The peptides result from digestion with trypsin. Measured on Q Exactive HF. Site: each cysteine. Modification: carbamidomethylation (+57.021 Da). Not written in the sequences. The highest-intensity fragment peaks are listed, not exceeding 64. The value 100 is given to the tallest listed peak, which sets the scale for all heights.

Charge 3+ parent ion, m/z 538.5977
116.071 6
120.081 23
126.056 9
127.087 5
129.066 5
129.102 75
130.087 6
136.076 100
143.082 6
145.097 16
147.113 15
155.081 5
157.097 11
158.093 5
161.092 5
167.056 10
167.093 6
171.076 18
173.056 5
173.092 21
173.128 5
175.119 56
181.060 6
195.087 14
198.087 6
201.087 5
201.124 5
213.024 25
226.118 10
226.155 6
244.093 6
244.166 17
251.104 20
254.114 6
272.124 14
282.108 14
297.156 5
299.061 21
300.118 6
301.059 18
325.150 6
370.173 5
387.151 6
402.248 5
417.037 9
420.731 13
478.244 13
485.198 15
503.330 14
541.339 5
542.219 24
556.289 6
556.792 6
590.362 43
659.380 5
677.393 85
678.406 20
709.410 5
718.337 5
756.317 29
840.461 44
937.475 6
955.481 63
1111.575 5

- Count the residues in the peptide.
  Peptide length = 15 residues.

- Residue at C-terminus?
  That is arginine (R).

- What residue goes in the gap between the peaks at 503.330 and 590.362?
  Delta = 87.032; match: serine (S) (residue mass 87.032).

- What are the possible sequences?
  1. QSTADGVDYSSSLKR	99%

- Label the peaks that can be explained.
  129.10 GV-CO internal, 136.08 imm(Y), 145.10 TA-CO internal, 155.08 TA-H2O internal, 157.10 GV internal, 158.09 y1-NH3, 173.06 DG internal, 173.09 TA internal, 173.13 SL-CO internal, 175.12 y1, 198.09 b2-H2O, 201.12 SL internal, 244.09 ADG internal, 251.10 YS internal, 272.12 DGV internal, 300.12 b3-NH3, 370.17 b4-H2O, 387.15 DGVD internal, 420.73 y7++, 478.24 y8++, 485.20 b5-H2O, 503.33 y4, 542.22 b6-H2O, 556.29 y10++, 556.79 y10++ M+1, 590.36 y5, 659.38 y6-H2O, 677.39 y6, 756.32 b8-H2O, 840.46 y7, 937.48 y8-H2O, 955.48 y8, 1111.58 y10

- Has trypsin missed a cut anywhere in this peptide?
  1, after K14.

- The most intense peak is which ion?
  What appears at m/z 136.076 is imm(Y), namely the immonium ion of tyrosine.

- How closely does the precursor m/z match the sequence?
  The error is +1.2 ppm relative to the theoretical m/z of 538.5970.

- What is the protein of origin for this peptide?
  Tyrosine-protein kinase (DPMN_064940, A0A9D4CD60), residues 569 to 583 (shared; other genes: 1).